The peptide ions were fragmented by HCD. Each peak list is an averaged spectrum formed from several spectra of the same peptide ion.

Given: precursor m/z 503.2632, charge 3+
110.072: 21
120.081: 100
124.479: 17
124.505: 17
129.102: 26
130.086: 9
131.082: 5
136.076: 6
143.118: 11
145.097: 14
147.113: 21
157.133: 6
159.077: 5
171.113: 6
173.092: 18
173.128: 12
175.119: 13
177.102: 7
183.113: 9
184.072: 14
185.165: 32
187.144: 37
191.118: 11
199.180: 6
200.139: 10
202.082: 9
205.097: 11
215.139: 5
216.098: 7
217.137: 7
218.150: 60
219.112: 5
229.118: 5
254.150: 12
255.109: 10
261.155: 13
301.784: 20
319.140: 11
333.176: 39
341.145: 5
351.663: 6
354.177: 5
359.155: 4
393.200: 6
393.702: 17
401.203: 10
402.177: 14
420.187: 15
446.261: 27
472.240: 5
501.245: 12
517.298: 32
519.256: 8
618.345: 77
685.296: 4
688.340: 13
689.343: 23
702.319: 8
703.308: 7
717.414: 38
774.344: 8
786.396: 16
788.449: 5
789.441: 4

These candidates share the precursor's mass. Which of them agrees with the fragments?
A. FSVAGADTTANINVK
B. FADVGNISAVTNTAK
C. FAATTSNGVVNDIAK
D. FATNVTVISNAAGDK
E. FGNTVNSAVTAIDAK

FGNTVNSAVTAIDAK, labeled E. The number of matched b and y ions is 1 for A, 3 for B, 4 for C, 2 for D and 12 for E.

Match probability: 0.99
Marked peaks:
- Imm-F, 120.081
- y1-H2O, 129.102
- y1-NH3, 130.086
- int(SA-CO), 131.082
- int(AV-CO), 143.118
- int(TA-CO), 145.097
- y1, 147.113
- int(SA), 159.077
- int(AV), 171.113
- int(TA), 173.092
- a2, 177.102
- int(NS-H2O), 184.072
- y2-H2O, 200.139
- int(NS), 202.082
- b2, 205.097
- int(NT), 216.098
- y2, 218.150
- int(ID), 229.118
- b3, 319.140
- y3, 333.176
- int(TAID), 401.203
- b4-H2O, 402.177
- b4, 420.187
- y4, 446.261
- b5-H2O, 501.245
- y5, 517.298
- b5, 519.256
- y6, 618.345
- b7-H2O, 702.319
- b7-NH3, 703.308
- y7, 717.414
- b8-NH3, 774.344
- y8, 788.449
- y8 isotope, 789.441